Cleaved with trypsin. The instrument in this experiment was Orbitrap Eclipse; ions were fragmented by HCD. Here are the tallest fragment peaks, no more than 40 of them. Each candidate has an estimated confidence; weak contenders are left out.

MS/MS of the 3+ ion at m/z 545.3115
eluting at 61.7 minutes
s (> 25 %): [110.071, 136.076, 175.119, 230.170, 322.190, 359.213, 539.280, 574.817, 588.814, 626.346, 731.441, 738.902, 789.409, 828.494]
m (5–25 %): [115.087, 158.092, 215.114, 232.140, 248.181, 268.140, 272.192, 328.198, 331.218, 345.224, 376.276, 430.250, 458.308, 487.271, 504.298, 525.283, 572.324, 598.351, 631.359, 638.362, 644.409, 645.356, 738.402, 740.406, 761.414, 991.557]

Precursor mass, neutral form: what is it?
The expression (m/z − 1.00728) × 3 evaluates to 1632.913 Da.

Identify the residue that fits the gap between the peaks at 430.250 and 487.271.
For a gap of 57.021, the match is glycine (G), with residue mass 57.021.

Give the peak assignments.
{"intact tag": 230.17, "y8": 828.49, "b4-NH3": 626.35, "Imm-Y": 136.08, "y1": 175.12, "y7": 731.44, "b4 2+": 322.19, "b9 2+": 588.81, "b1": 359.21, "b5-NH3": 789.41, "b8 2+": 539.28, "y6": 644.41, "b10 2+": 645.36, "y9": 991.56, "y4": 458.31, "y12 2+": 638.36, "b3": 487.27, "y1-NH3": 158.09, "b2": 430.25, "y2-NH3": 215.11, "a1": 331.22, "y3": 345.22, "y2": 232.14, "y3-NH3": 328.20}

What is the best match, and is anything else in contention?
(tmt)-EAGRYPSSVLLGR - 0.99

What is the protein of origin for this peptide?
Reticulon-3 (Rtn3, Q9ES97), residues 288 to 300.

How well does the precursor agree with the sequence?
The m/z should be 545.3123 in theory, so the error is -1.5 ppm.